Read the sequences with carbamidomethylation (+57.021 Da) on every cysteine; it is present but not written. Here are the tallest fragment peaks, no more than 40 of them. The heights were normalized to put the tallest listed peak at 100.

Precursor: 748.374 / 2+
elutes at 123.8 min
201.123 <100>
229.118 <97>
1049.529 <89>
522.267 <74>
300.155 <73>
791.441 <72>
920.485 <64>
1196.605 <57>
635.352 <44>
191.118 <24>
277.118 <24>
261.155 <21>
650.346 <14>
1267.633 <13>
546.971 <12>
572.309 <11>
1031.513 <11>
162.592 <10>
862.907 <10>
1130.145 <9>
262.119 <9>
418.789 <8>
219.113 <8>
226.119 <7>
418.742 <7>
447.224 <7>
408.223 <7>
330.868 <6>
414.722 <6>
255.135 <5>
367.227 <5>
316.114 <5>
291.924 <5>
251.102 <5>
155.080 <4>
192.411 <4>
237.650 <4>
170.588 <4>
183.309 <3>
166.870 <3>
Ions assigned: {"191.118": "internal AF-CO", "201.123": "a2", "219.113": "internal AF", "229.118": "b2", "261.155": "y2", "262.119": "internal NF", "277.118": "internal FE", "300.155": "b3", "316.114": "internal EEG", "408.223": "y3", "447.224": "b4", "522.267": "y4", "635.352": "y5", "791.441": "y7", "920.485": "y8", "1031.513": "y9-H2O", "1049.529": "y9", "1196.605": "y10", "1267.633": "y11"}
Proposed peptides: {"DLAFEEGVINFNK": "secure"}
Modifications: none | Chemical formula: C68H102N16O22 | Monoisotopic mass: 1494.7355 Da | Intensity explained: 85% | Precursor neutral mass: 1494.733 Da | Order not shown by the fragments: D1-L2, G7-V8, N12-K13

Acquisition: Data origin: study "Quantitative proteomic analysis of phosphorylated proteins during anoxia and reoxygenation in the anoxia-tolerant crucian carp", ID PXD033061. The sample was obtained from Carassius carassius. Recorded for this sample: material: brain; extract: phosphopeptides (TiO2 enrichment). Proteins were subjected to digestion with trypsin. For these measurements the instrument was Q Exactive.